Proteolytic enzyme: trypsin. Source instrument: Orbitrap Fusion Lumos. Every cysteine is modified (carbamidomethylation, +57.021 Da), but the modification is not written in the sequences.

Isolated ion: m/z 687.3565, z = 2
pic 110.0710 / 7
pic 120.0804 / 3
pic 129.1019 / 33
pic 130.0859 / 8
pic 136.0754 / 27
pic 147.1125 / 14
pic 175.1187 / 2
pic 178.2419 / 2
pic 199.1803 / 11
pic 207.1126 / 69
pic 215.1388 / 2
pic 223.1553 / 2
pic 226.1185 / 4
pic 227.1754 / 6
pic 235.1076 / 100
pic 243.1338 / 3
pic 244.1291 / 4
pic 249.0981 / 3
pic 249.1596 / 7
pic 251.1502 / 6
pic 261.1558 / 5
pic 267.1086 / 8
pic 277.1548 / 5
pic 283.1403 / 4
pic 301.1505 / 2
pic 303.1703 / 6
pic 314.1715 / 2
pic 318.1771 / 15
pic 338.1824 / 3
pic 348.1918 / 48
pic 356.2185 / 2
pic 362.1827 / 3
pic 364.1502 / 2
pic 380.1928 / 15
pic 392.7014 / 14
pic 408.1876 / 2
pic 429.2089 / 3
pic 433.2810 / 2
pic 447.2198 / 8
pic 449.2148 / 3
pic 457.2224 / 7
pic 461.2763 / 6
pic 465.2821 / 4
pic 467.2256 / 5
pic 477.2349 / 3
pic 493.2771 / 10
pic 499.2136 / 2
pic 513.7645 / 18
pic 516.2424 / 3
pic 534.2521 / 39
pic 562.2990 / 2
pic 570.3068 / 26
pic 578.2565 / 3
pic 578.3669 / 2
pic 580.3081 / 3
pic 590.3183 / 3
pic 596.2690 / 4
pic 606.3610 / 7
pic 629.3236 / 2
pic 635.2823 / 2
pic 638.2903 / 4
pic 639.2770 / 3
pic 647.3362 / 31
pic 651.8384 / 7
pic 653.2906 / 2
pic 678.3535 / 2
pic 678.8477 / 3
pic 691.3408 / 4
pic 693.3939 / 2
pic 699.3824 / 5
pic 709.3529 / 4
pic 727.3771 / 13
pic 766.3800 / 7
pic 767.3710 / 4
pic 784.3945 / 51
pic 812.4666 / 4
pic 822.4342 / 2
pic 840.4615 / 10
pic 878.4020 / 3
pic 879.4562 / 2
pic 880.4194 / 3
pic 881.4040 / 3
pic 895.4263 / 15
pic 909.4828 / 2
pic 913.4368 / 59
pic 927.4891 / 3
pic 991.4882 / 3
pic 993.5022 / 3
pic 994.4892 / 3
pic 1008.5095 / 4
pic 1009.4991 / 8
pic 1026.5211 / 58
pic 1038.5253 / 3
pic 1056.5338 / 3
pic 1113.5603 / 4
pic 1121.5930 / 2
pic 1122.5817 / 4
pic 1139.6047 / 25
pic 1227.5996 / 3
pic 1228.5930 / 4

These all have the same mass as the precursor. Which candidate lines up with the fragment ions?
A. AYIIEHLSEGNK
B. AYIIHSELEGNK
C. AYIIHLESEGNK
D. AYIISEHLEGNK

Answer: A (AYIIEHLSEGNK). The matched b and y ions number 25 for A, 18 for B, 21 for C and 18 for D.

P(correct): 0.99
Fragment annotation: 147.1125 [y1]; 261.1558 [y2]; 318.1771 [y3]; 447.2198 [y4]; 534.2521 [y5]; 647.3362 [y6]; 784.3945 [y7]; 392.7014 [y7(2+)]; 913.4368 [y8]; 457.2224 [y8(2+)]; 1026.5211 [y9]; 513.7645 [y9(2+)]; 1139.6047 [y10]; 570.3068 [y10(2+)]; 651.8384 [y11(2+)]; 235.1076 [b2]; 348.1918 [b3]; 461.2763 [b4]; 590.3183 [b5]; 727.3771 [b6]; 840.4615 [b7]; 927.4891 [b8]; 1056.5338 [b9]; 1113.5603 [b10]; 1227.5996 [b11]; 129.1019 [y1-H2O]; 130.0859 [y1-NH3]; 244.1291 [y2-NH3]; 301.1505 [y3-NH3]; 429.2089 [y4-H2O]; 516.2424 [y5-H2O]; 629.3236 [y6-H2O]; 766.3800 [y7-H2O]; 767.3710 [y7-NH3]; 895.4263 [y8-H2O]; 1008.5095 [y9-H2O]; 1009.4991 [y9-NH3]; 1121.5930 [y10-H2O]; 1122.5817 [y10-NH3]; 909.4828 [b8-H2O]; 1038.5253 [b9-H2O]; 207.1126 [a2]; 433.2810 [a4]; 699.3824 [a6]; 812.4666 [a7]; 678.3535 [precursor-H2O(2+)]; 678.8477 [precursor-NH3(2+)]; 199.1803 [int(II-CO)]; 215.1388 [int(IE-CO)]; 223.1553 [int(HL-CO)]; 227.1754 [int(II)]; 243.1338 [int(IE)]; 249.0981 [int(EH-H2O)]; 249.1596 [int(YI-CO)]; 251.1502 [int(HL)]; 267.1086 [int(EH)]; 277.1548 [int(YI)]; 338.1824 [int(HLS)]; 356.2185 [int(IIE)]; 362.1827 [int(IEH-H2O)]; 380.1928 [int(IEH)]; 467.2256 [int(EHLS)]; 493.2771 [int(IIEH)]; 110.0710 [imm H]; 136.0754 [imm Y]; 1228.5930 [b11 isotope]